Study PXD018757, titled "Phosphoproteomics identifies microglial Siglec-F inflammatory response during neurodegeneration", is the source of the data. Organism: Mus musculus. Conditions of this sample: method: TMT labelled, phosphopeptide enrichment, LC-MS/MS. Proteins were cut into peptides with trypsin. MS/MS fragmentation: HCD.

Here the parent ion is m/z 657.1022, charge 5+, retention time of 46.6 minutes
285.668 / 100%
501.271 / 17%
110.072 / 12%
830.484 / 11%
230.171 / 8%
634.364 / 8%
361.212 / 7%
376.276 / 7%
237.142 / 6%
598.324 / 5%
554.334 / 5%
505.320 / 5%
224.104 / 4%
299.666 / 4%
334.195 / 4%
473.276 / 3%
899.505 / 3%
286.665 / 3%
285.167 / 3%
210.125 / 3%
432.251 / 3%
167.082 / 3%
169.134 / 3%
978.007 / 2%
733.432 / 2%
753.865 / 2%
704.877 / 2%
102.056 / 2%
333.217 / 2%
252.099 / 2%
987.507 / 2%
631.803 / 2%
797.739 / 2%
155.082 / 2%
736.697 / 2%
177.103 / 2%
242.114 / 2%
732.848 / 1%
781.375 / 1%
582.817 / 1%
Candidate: (tmt)-MAS(ph)PPPSGPPSAAHT(ph)PFHQS(ph)PVEEK(tmt) (about even) / (tmt)-MAS(ph)PPPS(ph)GPPSAAHTPFHQS(ph)PVEEK(tmt) (less likely) / (tmt)-MAS(ph)PPPSGPPS(ph)AAHTPFHQS(ph)PVEEK(tmt) (less likely)
The doubt is over which residue is modified.
Source protein: Microtubule-associated protein 1A (Map1a, Q9QYR6)
Assignments for the leading candidate:
* 102.056 = immonium E
* 110.072 = immonium H
* 224.104 = int. PSG-H2O
* 230.171 = tag ion
* 242.114 = int. PSG
* 333.217 = a1
* 361.212 = b1
* 376.276 = y1
* 432.251 = b2
* 501.271 = b3-H3PO4
* 505.320 = y2
* 582.817 = y8-H3PO4^2
* 598.324 = b4-H3PO4
* 631.803 = y8^2
* 634.364 = y3
* 704.877 = y10-H3PO4^2
* 733.432 = y4
* 753.865 = y10^2
* 830.484 = y5
* 899.505 = y6-H3PO4